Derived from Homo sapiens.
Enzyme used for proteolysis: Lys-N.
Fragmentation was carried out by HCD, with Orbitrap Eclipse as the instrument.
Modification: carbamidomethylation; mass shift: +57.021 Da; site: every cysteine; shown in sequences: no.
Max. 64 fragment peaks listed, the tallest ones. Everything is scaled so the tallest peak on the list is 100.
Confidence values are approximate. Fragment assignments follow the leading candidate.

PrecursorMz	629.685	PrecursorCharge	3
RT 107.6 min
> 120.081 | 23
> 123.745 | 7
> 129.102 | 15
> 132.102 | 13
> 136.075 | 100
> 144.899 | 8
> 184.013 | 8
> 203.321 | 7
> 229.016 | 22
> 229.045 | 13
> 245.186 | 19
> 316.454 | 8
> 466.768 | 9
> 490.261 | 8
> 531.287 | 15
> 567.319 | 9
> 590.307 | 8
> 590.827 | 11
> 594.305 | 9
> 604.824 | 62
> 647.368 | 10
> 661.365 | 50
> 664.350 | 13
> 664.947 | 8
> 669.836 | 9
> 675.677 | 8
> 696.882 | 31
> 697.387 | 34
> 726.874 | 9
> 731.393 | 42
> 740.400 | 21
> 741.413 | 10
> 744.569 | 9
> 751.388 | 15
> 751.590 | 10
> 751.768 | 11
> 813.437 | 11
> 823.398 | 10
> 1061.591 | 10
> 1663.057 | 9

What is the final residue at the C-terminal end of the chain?
Leucine or isoleucine, i.e. L/I.

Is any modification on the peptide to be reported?
No, none to report.

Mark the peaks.
y1 = 132.102; y2 = 245.186; b8++ = 466.768; b9++ = 531.287; b10++ = 604.824; b11++ = 661.365; b12++ = 696.882; b13++ = 740.400; b13-H2O++ = 731.393; immonium F = 120.081; immonium Y = 136.075; b12++ 13C = 697.387

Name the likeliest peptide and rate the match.
KERPPNPIEFLASYLL - 99%

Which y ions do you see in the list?
y1 and y2.

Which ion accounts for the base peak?
For m/z 136.075, the assignment is immonium Y: the immonium ion of tyrosine.

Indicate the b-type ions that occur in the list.
b8, b9, b10, b11, b12 and b13.